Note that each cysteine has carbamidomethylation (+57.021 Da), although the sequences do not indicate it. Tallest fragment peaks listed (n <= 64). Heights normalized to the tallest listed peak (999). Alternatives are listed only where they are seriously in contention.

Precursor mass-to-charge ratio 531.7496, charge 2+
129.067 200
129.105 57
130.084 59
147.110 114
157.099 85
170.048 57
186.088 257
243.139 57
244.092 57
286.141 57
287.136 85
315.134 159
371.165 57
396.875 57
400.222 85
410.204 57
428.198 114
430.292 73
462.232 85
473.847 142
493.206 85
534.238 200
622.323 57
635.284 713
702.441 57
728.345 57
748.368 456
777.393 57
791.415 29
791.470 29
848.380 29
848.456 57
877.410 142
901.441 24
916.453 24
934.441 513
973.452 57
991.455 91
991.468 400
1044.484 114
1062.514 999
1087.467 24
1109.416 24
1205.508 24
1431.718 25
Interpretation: AGGELTEEEK, 99%
Mods: none | Theoretical neutral mass: 1061.4877 Da | Precursor error: -2.9 ppm | Share of listed intensity explained: 50% | Bond coverage: 7 of 9 | Observed mass: 1061.485 Da
What each peak is: 129.067 is b2, 147.110 is y1, 186.088 is b3, 244.092 is GGE internal, 287.136 is a4, 315.134 is b4, 410.204 is b5-H2O, 534.238 is y4, 635.284 is y5, 748.368 is y6, 877.410 is y7, 934.441 is y8, 973.452 is y9-H2O, 991.455 is y9

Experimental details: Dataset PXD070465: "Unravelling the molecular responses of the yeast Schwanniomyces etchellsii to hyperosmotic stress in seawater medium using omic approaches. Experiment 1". Sample conditions: organism: Schwanniomyces etchellsii; strain: CECT 11406; material: yeast cells. Protease for the digest: trypsin. The instrument in this experiment was TripleTOF 6600+.